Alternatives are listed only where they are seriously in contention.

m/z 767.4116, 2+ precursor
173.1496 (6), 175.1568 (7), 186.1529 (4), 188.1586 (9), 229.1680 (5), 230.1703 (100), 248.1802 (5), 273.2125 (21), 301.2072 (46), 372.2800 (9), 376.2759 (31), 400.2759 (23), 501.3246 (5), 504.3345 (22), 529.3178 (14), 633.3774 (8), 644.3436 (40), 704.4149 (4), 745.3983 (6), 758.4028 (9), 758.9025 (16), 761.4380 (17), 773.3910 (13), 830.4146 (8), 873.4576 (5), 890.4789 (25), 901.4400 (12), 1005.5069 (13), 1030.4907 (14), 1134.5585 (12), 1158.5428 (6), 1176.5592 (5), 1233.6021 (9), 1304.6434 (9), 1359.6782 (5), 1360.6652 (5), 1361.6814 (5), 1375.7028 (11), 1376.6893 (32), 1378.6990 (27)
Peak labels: 376.2759 y_1, 504.3345 y_2, 633.3774 y_3, 704.4149 y_4, 761.4380 y_5, 890.4789 y_6, 1005.5069 y_7, 1134.5585 y_8, 301.2072 b_1, 400.2759 b_2, 529.3178 b_3, 644.3436 b_4, 773.3910 b_5, 830.4146 b_6, 901.4400 b_7, 1030.4907 b_8, 1158.5428 b_9, 873.4576 y_6-NH3, 273.2125 a_1, 372.2800 a_2, 501.3246 a_3, 745.3983 a_5, 758.4028 prec-H2O++, 758.9025 prec-NH3++, 230.1703 whole tag
Interpretation: [TMT6plex]-AVEDEGAEQK[TMT6plex] (0.99)
Mass error: -0.1 ppm
Precursor neutral mass: 1532.809 Da
Stretches of unproven order: none

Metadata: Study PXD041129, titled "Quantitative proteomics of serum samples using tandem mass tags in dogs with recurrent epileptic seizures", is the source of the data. The biological material was derived from Canis lupus. Experimental condition: material: serum. Enzymatic digestion was performed using trypsin. Acquired on Q Exactive.